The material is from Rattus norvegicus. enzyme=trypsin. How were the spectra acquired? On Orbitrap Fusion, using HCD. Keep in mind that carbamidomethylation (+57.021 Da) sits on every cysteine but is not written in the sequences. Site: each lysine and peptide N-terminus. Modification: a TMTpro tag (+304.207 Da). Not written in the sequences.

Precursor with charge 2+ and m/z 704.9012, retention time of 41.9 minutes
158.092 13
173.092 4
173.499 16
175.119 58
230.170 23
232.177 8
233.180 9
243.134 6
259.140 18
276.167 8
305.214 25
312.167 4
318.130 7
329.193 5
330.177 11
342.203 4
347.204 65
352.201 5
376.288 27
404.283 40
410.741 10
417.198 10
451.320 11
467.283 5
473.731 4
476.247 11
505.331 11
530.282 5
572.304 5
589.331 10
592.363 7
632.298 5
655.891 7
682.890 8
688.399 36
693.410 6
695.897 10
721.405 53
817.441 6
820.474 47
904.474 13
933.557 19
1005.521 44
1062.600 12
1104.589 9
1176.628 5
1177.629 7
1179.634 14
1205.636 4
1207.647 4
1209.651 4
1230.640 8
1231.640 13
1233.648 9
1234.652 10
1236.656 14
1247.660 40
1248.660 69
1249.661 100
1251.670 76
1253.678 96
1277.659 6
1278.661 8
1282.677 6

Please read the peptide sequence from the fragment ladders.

The precursor appears at m/z 704.9012 with charge 2+; its neutral mass is 1407.788 Da.

y-ion ladder, read starting at the C-terminus, from H2O plus a proton (19.018):
y1 175.119: +156.101 = R
y2 276.167: +101.048 = T
y3 347.204: +71.037 = A
y4 476.247: +129.043 = E
y5 589.331: +113.084 = L/I
y6 688.399: +99.068 = V
y7 817.441: +129.042 = E
y8 904.474: +87.033 = S
y9 1005.521: +101.047 = T
Last y ion to whole peptide (MH+): 403.27 = V with the terminal +304.21

b series (read from the N-terminus; start 1.007, a proton):
b1 404.283: +403.276 = V with the terminal +304.21
b2 505.331: +101.048 = T
b3 592.363: +87.032 = S
b4 721.405: +129.042 = E
b5 820.474: +99.069 = V
b6 933.557: +113.083 = L/I
b7 1062.600: +129.043 = E
Step from the last b ion to MH+ less water: 328.18 = a stretch that the mass alone does not identify

The peptide in the match is VTSEVLEATR, at 1407.789 Da by calculation. Telling L from I takes more than these masses.

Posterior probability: 99%
Assignments: y(1)-NH3 = 158.092; internal AT = 173.092; y(1) = 175.119; internal LE = 243.134; y(2)-NH3 = 259.140; y(2) = 276.167; intact tag = 305.214; internal TSE = 318.130; y(3)-H2O = 329.193; y(3)-NH3 = 330.177; internal EVL = 342.203; y(3) = 347.204; a(1) = 376.288; b(1) = 404.283; internal TSEV = 417.198; y(4) = 476.247; b(2) = 505.331; y(5)-NH3 = 572.304; y(5) = 589.331; b(3) = 592.363; y(6) = 688.399; a(4) = 693.410; precursor-H2O++ = 695.897; b(4) = 721.405; y(7) = 817.441; b(5) = 820.474; y(8) = 904.474; b(6) = 933.557; y(9) = 1005.521; b(7) = 1062.600